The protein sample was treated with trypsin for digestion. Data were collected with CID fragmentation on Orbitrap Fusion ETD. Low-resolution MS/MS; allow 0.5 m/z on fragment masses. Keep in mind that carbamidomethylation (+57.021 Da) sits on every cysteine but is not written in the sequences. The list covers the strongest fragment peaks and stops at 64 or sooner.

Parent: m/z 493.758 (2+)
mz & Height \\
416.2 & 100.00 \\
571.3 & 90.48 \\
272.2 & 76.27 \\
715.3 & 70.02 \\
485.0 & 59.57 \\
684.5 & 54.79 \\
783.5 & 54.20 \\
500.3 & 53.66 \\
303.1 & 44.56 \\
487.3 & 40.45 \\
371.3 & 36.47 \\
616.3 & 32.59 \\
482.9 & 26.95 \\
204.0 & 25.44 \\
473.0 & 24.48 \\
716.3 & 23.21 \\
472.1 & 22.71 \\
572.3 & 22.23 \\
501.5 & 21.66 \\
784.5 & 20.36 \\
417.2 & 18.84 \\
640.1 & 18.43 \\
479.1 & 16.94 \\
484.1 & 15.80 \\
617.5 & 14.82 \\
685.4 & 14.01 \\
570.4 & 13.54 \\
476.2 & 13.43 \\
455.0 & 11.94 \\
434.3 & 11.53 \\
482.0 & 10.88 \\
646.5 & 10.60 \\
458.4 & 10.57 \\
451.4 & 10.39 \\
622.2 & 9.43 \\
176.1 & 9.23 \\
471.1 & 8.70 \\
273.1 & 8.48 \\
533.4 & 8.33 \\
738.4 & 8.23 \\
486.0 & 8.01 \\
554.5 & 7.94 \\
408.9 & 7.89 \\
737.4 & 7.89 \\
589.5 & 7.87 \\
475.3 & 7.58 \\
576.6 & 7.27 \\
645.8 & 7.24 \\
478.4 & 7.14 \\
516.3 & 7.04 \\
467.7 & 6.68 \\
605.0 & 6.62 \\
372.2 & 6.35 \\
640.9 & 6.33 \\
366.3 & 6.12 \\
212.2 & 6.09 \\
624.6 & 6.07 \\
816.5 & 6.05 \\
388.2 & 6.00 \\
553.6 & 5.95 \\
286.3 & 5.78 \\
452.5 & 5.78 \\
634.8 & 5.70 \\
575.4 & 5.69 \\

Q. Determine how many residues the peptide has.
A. Number of residues: 8.

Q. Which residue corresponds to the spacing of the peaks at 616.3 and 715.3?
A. A residue mass of 99.1, that of valine (V), matches the observed gap of 99.0.

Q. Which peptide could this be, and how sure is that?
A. (carb)-CVLAEVPR, 0.90

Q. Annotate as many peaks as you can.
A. 272.2 -> y2, 371.3 -> y3, 500.3 -> y4, 571.3 -> y5, 286.3 -> y5 2+, 684.5 -> y6, 783.5 -> y7, 204.0 -> b1, 303.1 -> b2, 416.2 -> b3, 487.3 -> b4, 616.3 -> b5, 715.3 -> b6, 176.1 -> a1, 388.2 -> a3, 485.0 -> p-H2O 2+, 372.2 -> y3 iso1, 417.2 -> b3 iso1, 501.5 -> y4 iso1, 572.3 -> y5 iso1, 685.4 -> y6 iso1, 716.3 -> b6 iso1, 784.5 -> y7 iso1

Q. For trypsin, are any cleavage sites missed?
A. No missed sites.

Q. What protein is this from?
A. Copine-6 (Cpne6, Q9Z140), residues 521 to 528.

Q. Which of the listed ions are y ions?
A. y2, y3, y4, y5, y6 and y7.

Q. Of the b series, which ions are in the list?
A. b1, b2, b3, b4, b5 and b6.